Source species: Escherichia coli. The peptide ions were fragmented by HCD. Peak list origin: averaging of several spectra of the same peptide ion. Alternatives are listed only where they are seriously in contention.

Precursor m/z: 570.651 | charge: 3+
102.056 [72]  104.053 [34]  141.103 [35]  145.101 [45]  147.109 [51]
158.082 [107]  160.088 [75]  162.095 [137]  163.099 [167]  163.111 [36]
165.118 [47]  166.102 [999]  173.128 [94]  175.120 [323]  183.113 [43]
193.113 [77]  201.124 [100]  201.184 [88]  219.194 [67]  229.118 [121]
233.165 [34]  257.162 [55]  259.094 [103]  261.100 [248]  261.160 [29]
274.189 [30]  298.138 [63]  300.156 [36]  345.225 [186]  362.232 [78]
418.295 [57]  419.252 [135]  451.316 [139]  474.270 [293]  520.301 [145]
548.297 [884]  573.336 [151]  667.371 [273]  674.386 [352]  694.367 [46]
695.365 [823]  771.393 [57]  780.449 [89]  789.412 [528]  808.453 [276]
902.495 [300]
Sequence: (itraq8)-GGEFIIDTVEAVR
How sure: 99%
Lower-ranked matches: nothing close
Mods: an iTRAQ 8-plex tag on the N-terminus; Chemical formula: C69[13C]7H124N19[15N]O24; Order taken from the database: none
Explained peaks: Imm-E at 102.056; int TV-CO at 173.128; y1 at 175.120; int TV-H2O at 183.113; int TV at 201.124; int ID at 229.118; int FI-CO at 233.165; y2-NH3 at 257.162; int FI at 261.160; y2 at 274.189; int VEA at 300.156; y3 at 345.225; b1 at 362.232; b2 at 419.252; y4 at 474.270; a3 at 520.301; b3 at 548.297; y5 at 573.336; a4 at 667.371; y6 at 674.386; b4 at 695.365; y7-H2O at 771.393; a5 at 780.449; y7 at 789.412; b5 at 808.453; y8 at 902.495